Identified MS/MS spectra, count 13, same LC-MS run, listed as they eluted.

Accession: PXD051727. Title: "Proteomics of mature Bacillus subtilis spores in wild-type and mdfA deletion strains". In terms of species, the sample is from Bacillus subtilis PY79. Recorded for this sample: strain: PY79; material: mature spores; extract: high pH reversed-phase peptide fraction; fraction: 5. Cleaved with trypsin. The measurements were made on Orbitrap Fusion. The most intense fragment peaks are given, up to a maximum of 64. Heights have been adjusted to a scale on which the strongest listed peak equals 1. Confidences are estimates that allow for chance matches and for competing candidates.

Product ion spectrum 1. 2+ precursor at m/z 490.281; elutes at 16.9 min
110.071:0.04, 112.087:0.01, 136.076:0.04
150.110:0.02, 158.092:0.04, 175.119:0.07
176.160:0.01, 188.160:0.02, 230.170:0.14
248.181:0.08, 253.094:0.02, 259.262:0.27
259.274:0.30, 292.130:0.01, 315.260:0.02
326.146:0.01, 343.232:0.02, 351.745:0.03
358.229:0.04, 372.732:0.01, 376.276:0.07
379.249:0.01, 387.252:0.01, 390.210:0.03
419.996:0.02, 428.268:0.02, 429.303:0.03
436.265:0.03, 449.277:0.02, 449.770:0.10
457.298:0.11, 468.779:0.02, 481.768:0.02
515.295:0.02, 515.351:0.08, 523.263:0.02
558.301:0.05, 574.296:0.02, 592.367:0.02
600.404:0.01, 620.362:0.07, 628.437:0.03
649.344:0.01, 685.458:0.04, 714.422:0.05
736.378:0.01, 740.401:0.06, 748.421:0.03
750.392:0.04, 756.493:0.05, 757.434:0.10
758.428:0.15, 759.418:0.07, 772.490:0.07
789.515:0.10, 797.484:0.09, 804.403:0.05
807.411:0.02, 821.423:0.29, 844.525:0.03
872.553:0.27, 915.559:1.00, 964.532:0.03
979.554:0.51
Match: (tmt)-GAVYQGR
Estimated probability: 0.90
Bond coverage: 5 of 6
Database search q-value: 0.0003
Taxon: Bacillus subtilis
Peak labels: y1 175.12; y4 523.26; b2 358.23; b3 457.30; b4 620.36; b5 748.42; y1-NH3 158.09; a3 429.30; a4 592.37; precursor-NH3(2+) 481.77; precursor 979.55; imm(R-NH3) 112.09; imm(Y) 136.08; intact tag 230.17

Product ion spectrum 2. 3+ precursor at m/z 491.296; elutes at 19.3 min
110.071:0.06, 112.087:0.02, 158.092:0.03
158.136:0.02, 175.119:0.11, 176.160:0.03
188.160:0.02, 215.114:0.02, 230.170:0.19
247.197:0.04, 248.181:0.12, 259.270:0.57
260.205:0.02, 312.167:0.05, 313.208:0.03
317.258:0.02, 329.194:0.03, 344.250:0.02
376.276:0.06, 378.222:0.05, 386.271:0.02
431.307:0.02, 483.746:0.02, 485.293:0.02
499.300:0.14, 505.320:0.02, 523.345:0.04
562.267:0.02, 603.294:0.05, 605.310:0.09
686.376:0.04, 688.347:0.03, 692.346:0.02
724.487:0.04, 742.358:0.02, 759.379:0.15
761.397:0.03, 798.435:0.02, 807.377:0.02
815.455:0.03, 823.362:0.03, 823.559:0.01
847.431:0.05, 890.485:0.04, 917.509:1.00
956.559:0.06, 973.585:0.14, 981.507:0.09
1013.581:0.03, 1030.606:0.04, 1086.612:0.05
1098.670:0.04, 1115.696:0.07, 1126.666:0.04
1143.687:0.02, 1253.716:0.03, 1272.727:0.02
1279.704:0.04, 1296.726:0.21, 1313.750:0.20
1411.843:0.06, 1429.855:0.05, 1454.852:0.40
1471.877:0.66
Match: (tmt)-RDK(tmt)DGIPGR
Estimated probability: 0.90
Bond coverage: 5 of 8
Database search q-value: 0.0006
Taxon: Bacillus subtilis
Peak labels: y1 175.12; y3 329.19; y5 499.30; y8 1086.61; b1 386.27; b4 973.59; b5 1030.61; b6 1143.69; y1-NH3 158.09; y2-NH3 215.11; y3-NH3 312.17; b4-NH3 956.56; b5-NH3 1013.58; b6-NH3 1126.67; a6 1115.70; precursor-H2O(3+) 485.29; precursor 1471.88; imm(R-NH3) 112.09; intact tag 230.17

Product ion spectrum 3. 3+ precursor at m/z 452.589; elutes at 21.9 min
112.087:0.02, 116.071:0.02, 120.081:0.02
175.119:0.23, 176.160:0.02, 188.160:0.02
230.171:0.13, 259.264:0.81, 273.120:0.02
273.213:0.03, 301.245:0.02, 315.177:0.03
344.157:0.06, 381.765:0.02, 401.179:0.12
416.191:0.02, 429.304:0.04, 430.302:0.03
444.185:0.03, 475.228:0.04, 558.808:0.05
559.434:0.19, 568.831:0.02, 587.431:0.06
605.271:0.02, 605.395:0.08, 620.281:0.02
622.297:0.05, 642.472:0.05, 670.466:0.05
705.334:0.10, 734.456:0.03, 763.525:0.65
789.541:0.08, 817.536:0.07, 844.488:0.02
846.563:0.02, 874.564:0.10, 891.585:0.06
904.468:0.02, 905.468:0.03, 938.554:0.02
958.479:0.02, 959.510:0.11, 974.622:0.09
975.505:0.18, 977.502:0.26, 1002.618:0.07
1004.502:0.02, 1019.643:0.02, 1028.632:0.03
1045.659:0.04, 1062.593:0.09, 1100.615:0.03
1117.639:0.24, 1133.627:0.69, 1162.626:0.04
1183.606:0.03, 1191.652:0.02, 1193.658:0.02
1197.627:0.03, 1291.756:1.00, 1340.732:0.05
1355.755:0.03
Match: (tmt)-K(tmt)M(ox)FGQDR
Estimated probability: 0.90
Bond coverage: 5 of 6
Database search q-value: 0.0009
Taxon: Bacillus subtilis
Peak labels: y1 175.12; y4 475.23; y5 622.30; b1 587.43; b4 938.55; y2-NH3 273.12; y3-NH3 401.18; y5-NH3 605.27; y6-CH4SO 705.33; b2-CH4SO 670.47; b3-CH4SO 817.54; b5-CH4SO 1002.62; b6-CH4SO 1117.64; a1 559.43; precursor 1355.76; imm(R-NH3) 112.09; imm(F) 120.08; intact tag 230.17

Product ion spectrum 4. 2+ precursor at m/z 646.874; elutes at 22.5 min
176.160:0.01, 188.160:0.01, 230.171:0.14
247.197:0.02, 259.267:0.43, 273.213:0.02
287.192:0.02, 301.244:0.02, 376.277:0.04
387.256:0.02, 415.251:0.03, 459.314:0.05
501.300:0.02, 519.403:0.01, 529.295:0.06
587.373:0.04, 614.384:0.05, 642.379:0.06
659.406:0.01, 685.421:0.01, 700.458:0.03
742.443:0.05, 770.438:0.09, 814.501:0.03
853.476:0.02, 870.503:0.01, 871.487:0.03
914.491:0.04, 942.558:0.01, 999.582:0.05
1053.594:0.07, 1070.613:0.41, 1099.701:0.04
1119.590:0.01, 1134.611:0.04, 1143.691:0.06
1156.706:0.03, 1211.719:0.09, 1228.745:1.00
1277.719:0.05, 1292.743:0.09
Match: (tmt)-GQNLQM(ox)K(tmt)
Estimated probability: 0.90
Bond coverage: 6 of 6
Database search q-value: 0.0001
Taxon: Bacillus subtilis
Peak labels: y1 376.28; b1 287.19; b2 415.25; b3 529.30; b4 642.38; b5 770.44; y2-CH4SO 459.31; y3-CH4SO 587.37; y4-CH4SO 700.46; y5-CH4SO 814.50; y6-CH4SO 942.56; b6-CH4SO 853.48; a2 387.26; a3 501.30; a4 614.38; a5 742.44; precursor 1292.74; intact tag 230.17

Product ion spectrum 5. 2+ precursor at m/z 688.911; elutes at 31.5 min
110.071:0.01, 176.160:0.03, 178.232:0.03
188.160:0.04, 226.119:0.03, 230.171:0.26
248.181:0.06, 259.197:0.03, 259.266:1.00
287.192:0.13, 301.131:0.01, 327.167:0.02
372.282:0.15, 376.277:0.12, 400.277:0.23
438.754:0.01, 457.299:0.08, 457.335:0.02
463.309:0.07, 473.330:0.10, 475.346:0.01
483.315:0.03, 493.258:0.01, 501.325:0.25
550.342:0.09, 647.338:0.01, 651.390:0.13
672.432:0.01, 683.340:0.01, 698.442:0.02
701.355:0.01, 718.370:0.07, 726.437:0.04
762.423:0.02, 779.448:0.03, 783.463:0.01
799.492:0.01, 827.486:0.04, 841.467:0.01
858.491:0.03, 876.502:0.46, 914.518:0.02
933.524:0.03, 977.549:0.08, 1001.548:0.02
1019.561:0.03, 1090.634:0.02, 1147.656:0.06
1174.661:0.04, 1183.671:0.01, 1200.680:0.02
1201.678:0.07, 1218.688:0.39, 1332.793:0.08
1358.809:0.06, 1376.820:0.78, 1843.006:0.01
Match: (tmt)-GLTPQTSSK(tmt)
Estimated probability: 0.99
Bond coverage: 8 of 8
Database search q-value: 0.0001
Taxon: Bacillus subtilis
Peak labels: y1 376.28; y2 463.31; y3 550.34; y4 651.39; y5 779.45; y6 876.50; y6(2+) 438.75; y7 977.55; y8 1090.63; b1 287.19; b2 400.28; b3 501.33; b5 726.44; b6 827.49; b7 914.52; b8 1001.55; y5-NH3 762.42; y6-H2O 858.49; b3-H2O 483.32; a1 259.20; a2 372.28; a3 473.33; a5 698.44; a6 799.49; precursor 1376.82; int TPQ 327.17; intact tag 230.17

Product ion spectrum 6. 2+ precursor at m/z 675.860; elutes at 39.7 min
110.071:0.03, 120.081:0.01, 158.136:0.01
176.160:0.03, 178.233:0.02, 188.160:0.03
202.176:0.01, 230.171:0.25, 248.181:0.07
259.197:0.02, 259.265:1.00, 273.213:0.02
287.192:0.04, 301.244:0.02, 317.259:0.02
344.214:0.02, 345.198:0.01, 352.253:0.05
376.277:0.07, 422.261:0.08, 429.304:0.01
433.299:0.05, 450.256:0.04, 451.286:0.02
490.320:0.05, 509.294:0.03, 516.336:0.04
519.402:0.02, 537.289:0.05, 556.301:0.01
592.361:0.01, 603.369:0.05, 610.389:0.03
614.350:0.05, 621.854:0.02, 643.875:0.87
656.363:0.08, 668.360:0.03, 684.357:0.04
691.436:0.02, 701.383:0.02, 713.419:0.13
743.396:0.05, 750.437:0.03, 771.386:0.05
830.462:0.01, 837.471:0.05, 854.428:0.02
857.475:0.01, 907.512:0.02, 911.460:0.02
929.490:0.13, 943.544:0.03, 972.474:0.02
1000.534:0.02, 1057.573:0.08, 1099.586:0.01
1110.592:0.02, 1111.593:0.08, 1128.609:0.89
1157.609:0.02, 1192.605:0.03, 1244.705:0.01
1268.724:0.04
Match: (tmt)-GYSFSM(ox)GK(tmt)
Estimated probability: 0.90
Bond coverage: 7 of 7
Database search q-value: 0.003
Taxon: Bacillus subtilis
Peak labels: y1 376.28; y2 433.30; b1 287.19; b2 450.26; b3 537.29; b4 684.36; b5 771.39; y3-CH4SO 516.34; y4-CH4SO 603.37; y5-CH4SO 750.44; y6-CH4SO 837.47; y7-CH4SO 1000.53; b6-CH4SO 854.43; a1 259.20; a2 422.26; a3 509.29; a4 656.36; a5 743.40; imm(F) 120.08; intact tag 230.17

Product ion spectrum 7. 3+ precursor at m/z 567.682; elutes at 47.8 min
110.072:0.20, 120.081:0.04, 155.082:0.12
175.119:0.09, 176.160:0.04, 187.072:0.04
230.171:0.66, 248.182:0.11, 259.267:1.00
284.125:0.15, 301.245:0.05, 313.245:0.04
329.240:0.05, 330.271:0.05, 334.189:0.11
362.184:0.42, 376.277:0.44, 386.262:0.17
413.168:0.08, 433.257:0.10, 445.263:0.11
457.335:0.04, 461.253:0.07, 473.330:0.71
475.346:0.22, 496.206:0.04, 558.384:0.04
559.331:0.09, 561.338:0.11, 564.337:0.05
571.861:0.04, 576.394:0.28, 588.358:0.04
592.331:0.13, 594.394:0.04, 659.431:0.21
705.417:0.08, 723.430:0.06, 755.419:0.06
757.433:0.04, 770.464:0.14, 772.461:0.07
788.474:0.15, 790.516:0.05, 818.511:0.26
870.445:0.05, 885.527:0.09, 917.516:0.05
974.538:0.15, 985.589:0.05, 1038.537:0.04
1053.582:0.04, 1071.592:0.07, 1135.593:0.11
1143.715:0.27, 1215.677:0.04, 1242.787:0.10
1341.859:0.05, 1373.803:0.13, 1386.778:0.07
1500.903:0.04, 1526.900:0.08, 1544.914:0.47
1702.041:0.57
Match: (tmt)-VTEPTLLK(tmt)GER
Estimated probability: 0.90
Bond coverage: 4 of 10
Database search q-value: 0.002
Taxon: Bacillus subtilis
Peak labels: y1 175.12; y8(2+) 571.86; b1 329.24; b3 559.33; b5 757.43; a1 301.25; intact tag 230.17

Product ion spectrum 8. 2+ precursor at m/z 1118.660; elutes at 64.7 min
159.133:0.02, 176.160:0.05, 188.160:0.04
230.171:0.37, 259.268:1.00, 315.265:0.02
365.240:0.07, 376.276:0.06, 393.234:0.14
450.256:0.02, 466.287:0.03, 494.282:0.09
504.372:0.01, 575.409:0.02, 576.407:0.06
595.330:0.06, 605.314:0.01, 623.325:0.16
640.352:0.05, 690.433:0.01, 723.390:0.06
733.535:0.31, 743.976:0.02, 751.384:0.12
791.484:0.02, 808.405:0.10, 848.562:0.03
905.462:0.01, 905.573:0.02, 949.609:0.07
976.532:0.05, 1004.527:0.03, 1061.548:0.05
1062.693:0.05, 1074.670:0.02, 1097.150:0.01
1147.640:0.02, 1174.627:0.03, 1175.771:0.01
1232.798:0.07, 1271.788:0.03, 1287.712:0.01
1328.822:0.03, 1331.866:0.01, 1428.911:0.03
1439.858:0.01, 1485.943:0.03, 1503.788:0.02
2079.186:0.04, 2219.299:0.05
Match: (tmt)-YTEQGPVGLLTDK(tmt)K(tmt)
Estimated probability: 0.99
Bond coverage: 13 of 13
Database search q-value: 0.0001
Taxon: Bacillus subtilis
Peak labels: y1 376.28; y2 733.54; y3 848.56; y4 949.61; y5 1062.69; y6 1175.77; y7 1232.80; y8 1331.87; y9 1428.91; y10 1485.94; b1 393.23; b2 494.28; b3 623.33; b4 751.38; b5 808.41; b6 905.46; b7 1004.53; b8 1061.55; b9 1174.63; b10 1287.71; b12 1503.79; b3-H2O 605.31; a1 365.24; a2 466.29; a3 595.33; a4 723.39; a7 976.53; intact tag 230.17

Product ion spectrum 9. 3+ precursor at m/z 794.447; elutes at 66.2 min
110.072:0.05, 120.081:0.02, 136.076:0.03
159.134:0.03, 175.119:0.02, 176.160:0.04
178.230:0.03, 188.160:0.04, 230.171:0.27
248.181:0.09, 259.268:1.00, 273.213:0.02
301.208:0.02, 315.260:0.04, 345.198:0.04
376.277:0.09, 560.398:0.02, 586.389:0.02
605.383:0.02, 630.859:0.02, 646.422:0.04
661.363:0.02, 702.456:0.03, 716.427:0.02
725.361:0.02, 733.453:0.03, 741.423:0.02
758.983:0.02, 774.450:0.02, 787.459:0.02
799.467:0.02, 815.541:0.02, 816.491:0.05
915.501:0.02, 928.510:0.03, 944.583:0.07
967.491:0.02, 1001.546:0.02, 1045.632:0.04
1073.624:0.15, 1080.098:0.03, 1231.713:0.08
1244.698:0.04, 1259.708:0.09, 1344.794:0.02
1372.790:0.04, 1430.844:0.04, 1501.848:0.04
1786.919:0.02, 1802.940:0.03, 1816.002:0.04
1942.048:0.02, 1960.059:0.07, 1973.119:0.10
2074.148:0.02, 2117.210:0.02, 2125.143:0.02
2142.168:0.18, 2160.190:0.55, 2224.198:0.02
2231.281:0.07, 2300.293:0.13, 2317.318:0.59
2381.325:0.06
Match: (tmt)-DK(tmt)LEEWIEM(ox)SNRK(tmt)
Estimated probability: 0.90
Bond coverage: 10 of 12
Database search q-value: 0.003
Taxon: Bacillus subtilis
Peak labels: y1 376.28; y3 646.42; y4 733.45; b1 345.20; b2 702.46; b3 815.54; b4 944.58; b5 1073.62; b6 1259.71; b7 1372.79; y4-NH3 716.43; y5-CH4SO 816.49; y8-CH4SO 1244.70; y12-CH4SO 1973.12; b12-CH4SO 1942.05; a5 1045.63; a6 1231.71; a7 1344.79; precursor 2381.33; intact tag 230.17

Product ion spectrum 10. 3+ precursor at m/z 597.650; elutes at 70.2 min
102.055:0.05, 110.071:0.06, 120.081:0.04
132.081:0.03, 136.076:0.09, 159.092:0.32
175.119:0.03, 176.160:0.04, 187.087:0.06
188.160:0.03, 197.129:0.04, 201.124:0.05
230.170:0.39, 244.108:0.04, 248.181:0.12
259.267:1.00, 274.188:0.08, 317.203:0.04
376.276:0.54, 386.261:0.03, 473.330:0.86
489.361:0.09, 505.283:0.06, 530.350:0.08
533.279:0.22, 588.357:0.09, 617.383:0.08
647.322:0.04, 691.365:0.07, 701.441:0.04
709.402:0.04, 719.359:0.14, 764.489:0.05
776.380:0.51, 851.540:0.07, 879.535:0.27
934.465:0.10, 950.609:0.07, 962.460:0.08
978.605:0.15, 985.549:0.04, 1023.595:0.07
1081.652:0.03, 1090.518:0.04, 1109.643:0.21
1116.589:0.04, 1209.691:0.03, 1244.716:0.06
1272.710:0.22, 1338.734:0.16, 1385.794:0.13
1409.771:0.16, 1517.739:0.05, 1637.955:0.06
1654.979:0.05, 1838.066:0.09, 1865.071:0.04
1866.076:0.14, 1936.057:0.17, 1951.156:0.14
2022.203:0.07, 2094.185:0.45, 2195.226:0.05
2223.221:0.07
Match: (tmt)-SSEWGWQIDPK(tmt)
Estimated probability: 0.90
Bond coverage: 9 of 10
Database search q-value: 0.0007
Taxon: Bacillus subtilis
Peak labels: y1 376.28; y2 473.33; y3 588.36; y4 701.44; b1 317.20; b3 533.28; b4 719.36; b5 776.38; b6 962.46; b7 1090.52; a3 505.28; a4 691.37; a6 934.47; imm(E) 102.06; imm(W) 159.09; intact tag 230.17

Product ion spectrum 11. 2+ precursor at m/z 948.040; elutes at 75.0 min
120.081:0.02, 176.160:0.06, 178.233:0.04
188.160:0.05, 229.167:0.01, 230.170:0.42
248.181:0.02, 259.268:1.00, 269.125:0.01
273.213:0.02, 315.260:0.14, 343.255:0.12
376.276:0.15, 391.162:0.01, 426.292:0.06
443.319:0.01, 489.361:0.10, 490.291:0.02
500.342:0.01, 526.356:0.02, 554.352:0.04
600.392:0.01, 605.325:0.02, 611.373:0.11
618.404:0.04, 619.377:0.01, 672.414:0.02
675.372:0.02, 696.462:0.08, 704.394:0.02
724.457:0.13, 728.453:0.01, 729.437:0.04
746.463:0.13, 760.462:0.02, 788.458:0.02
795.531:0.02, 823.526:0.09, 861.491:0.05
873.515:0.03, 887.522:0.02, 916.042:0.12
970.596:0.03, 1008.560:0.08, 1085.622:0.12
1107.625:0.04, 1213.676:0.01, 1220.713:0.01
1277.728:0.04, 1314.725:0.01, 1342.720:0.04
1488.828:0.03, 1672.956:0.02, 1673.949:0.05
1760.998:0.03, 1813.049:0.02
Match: (tmt)-LM(ox)QGLVFDQELK(tmt)
Estimated probability: 0.99
Bond coverage: 11 of 11
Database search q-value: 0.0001
Taxon: Bacillus subtilis
Peak labels: y1 376.28; y2 489.36; y3 618.40; y4 746.46; y5 861.49; y6 1008.56; y7 1107.63; y8 1220.71; y9 1277.73; b1 343.26; b2 490.29; b4 675.37; b5 788.46; b6 887.52; y3-H2O 600.39; y4-H2O 728.45; y4-NH3 729.44; y11-CH4SO 1488.83; b2-CH4SO 426.29; b3-CH4SO 554.35; b4-CH4SO 611.37; b5-CH4SO 724.46; b6-CH4SO 823.53; b7-CH4SO 970.60; b8-CH4SO 1085.62; b9-CH4SO 1213.68; b10-CH4SO 1342.72; a1 315.26; a5 760.46; precursor-CH4SO(2+) 916.04; int FDQ 391.16; imm(F) 120.08; intact tag 230.17

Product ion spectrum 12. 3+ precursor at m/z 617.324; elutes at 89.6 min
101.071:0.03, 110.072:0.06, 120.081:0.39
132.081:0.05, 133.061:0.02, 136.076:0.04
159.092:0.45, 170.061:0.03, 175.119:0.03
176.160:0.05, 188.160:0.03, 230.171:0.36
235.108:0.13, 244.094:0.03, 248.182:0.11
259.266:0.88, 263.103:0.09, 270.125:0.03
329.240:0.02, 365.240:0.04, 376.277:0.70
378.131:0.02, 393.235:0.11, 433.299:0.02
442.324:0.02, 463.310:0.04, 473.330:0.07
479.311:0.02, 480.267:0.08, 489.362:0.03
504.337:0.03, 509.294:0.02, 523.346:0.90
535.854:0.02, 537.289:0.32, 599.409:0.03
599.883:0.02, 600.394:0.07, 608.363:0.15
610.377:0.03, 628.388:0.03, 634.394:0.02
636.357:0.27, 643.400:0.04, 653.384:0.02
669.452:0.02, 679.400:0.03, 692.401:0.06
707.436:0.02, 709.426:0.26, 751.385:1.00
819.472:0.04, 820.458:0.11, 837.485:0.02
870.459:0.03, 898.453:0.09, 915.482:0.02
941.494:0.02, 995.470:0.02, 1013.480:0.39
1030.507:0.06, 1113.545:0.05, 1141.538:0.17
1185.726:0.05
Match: (tmt)-YSGVDFDQWFK(tmt)
Estimated probability: 0.99
Bond coverage: 10 of 10
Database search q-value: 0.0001
Taxon: Bacillus subtilis
Peak labels: y1 376.28; y2 523.35; y3 709.43; y4 837.49; b1 393.24; b2 480.27; b3 537.29; b4 636.36; b5 751.39; b6 898.45; b7 1013.48; b8 1141.54; y3-NH3 692.40; y4-H2O 819.47; y4-NH3 820.46; b7-H2O 995.47; a1 365.24; a3 509.29; a4 608.36; a6 870.46; a8 1113.55; int DF-CO 235.11; int DQ 244.09; int DF 263.10; int DFD 378.13; imm(Q) 101.07; imm(F) 120.08; imm(Y) 136.08; imm(W) 159.09; intact tag 230.17

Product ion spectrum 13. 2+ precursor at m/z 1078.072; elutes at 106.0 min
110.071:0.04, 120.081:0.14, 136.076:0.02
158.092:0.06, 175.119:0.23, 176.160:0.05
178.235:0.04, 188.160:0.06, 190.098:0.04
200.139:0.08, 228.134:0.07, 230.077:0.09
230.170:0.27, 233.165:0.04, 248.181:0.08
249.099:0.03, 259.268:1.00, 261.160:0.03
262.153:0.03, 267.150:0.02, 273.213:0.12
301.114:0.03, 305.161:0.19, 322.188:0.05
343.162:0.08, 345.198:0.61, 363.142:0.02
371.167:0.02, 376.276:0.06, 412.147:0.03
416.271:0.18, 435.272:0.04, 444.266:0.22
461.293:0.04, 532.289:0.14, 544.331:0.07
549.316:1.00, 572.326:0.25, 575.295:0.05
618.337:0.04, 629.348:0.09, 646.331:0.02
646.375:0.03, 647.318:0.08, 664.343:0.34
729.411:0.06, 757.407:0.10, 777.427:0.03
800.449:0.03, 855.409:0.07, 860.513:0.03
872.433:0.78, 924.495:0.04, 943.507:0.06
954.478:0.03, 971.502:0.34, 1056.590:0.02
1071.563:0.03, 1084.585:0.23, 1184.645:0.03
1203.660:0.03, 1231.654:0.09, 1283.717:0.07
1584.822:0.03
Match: (tmt)-DVQGQDVLFFIDNIFR
Estimated probability: 0.99
Bond coverage: 15 of 15
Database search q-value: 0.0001
Taxon: Bacillus subtilis
Peak labels: y1 175.12; y2 322.19; y3 435.27; y4 549.32; y5 664.34; y6 777.43; y7 924.50; y8 1071.56; y9 1184.65; y10 1283.72; b1 345.20; b2 444.27; b3 572.33; b4 629.35; b5 757.41; b6 872.43; b7 971.50; b8 1084.59; b9 1231.65; y1-NH3 158.09; y2-NH3 305.16; y4-NH3 532.29; y5-H2O 646.33; y5-NH3 647.32; b6-NH3 855.41; b7-NH3 954.48; a2 416.27; a3 544.33; a5 729.41; a7 943.51; a8 1056.59; a9 1203.66; int VQ-CO 200.14; int VQ 228.13; int DN 230.08; int LF-CO 233.17; int LF 261.16; int GQD 301.11; int QDV 343.16; imm(F) 120.08; intact tag 230.17